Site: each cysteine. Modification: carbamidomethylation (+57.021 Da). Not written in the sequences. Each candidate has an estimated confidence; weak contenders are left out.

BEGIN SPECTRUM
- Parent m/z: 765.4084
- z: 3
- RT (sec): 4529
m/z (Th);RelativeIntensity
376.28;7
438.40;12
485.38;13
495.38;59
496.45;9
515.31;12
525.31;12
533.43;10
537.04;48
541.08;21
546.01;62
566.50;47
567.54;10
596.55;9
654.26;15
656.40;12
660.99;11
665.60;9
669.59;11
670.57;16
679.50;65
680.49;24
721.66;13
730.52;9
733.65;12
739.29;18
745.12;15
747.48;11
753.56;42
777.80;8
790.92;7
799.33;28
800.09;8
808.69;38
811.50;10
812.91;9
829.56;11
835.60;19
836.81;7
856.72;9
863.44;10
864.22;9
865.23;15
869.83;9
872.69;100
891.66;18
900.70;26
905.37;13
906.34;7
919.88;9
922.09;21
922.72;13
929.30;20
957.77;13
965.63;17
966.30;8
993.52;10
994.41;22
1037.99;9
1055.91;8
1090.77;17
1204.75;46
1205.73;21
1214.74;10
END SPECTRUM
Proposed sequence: YGSGSVFMK[Label:13C(6)15N(2)]PAAPGTGVIAGGPVR[Label:13C(6)15N(4)] (99%)
Elemental formula: C90[13C]12H162N22[15N]6O29S | Mass error: +1.1 ppm | Explained intensity: 69% | Bond coverage: 15 of 23 | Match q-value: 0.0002 | Protein's organism: Staphylococcus aureus | Measured neutral mass: 2293.203 Da | Order not fixed by the main ion series: Y1-G2, G4-S5, P10-A12, P13-T15, G16-V17, P22-V23
Assigned peaks: {"y18^2": 872.69, "y7": 679.50, "y12^2": 546.01, "y5": 495.38, "y12-H2O^2": 537.04, "y6": 566.50, "b12": 1204.75, "b17^2": 808.69, "y17^2": 799.33, "b19^2": 900.70, "y7 M+1": 680.49, "y21^2": 994.41, "y19^2": 922.09, "b12 M+1": 1205.73, "b20^2": 929.30, "y9": 835.60, "b19-H2O^2": 891.66, "b9 or y20^2": 965.63, "y12": 1090.77, "b18^2": 865.23, "b15-H2O^2": 721.66, "b21^2": 957.77, "y16^2": 733.65, "y4": 438.40, "b8": 829.56, "b8-H2O": 811.50, "y17^3 or b6-H2O": 533.43, "y22^2": 1037.99, "y15^2": 665.60, "y5 M+1": 496.45, "b15^2": 730.52, "b23^2": 1055.91}

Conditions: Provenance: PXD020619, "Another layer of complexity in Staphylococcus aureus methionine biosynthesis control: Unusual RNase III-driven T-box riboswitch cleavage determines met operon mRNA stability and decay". Sample origin: Staphylococcus aureus subsp. aureus str. Newman. Proteins were cut into peptides with trypsin. Spectra were acquired by CID fragmentation. Fragment masses are of low resolution, good to about 0.5 m/z.